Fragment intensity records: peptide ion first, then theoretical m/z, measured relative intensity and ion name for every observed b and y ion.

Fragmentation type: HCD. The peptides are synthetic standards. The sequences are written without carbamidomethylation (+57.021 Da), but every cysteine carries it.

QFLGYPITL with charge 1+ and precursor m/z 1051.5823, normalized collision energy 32
-----
> 233.150 3401 "y2"
> 276.134 2800 "b2"
> 346.234 400 "y3"
> 389.218 2800 "b3"
> 443.286 9999 "y4"
> 446.240 3200 "b4"
> 606.350 1400 "y5"
> 609.303 1999 "b5"
> 706.356 700 "b6"
-----

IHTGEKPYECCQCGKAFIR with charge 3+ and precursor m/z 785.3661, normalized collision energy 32
-----
> 175.119 2600 "y1"
> 251.150 9999 "b2"
> 288.203 1000 "y2"
> 352.198 2199 "b3"
> 506.309 1899 "y4"
> 691.425 3100 "y6"
> 844.871 6601 "y13(2+)"
> 851.456 4199 "y7"
> 908.918 2099 "y14(2+)"
> 979.514 900 "y8"
> 1001.950 3000 "y16(2+)"
> 1052.474 5800 "y17(2+)"
> 1139.545 1500 "y9"
> 1299.575 1300 "y10"
> 1428.618 1500 "y11"
> 1688.734 2900 "y13"
-----

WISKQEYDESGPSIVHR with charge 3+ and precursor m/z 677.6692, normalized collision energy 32
-----
> 156.593 200 "y2(2+)"
> 175.119 5497 "y1"
> 206.127 300 "y3(2+)"
> 262.669 300 "y4(2+)"
> 300.171 3100 "b2"
> 306.185 300 "y5(2+)"
> 312.178 5000 "y2"
> 354.711 9999 "y6(2+)"
> 383.222 4699 "y7(2+)"
> 386.703 100 "b6(2+)"
> 387.203 700 "b3"
> 411.246 7402 "y3"
> 426.738 2300 "y8(2+)"
> 468.235 100 "b7(2+)"
> 491.259 500 "y9(2+)"
> 515.298 400 "b4"
> 524.330 3501 "y4"
> 525.748 400 "b8(2+)"
> 548.773 300 "y10(2+)"
> 590.269 300 "b9(2+)"
> 611.362 4899 "y5"
> 630.304 200 "y11(2+)"
> 643.356 500 "b5"
> 694.826 100 "y12(2+)"
> 708.415 7597 "y6"
> 758.855 400 "y13(2+)"
> 765.437 6098 "y7"
> 772.399 900 "b6"
> 822.902 500 "y14(2+)"
> 852.469 4899 "y8"
> 866.418 3000 "y15(2+)"
> 922.961 700 "y16(2+)"
> 935.462 400 "b7"
> 981.511 1400 "y9"
> 1050.489 800 "b8"
> 1096.538 1400 "y10"
> 1179.532 400 "b9"
> 1259.601 700 "y11"
> 1266.564 200 "b10"
> 1323.585 300 "b11"
> 1388.644 500 "y12"
> 1516.703 100 "y13"
-----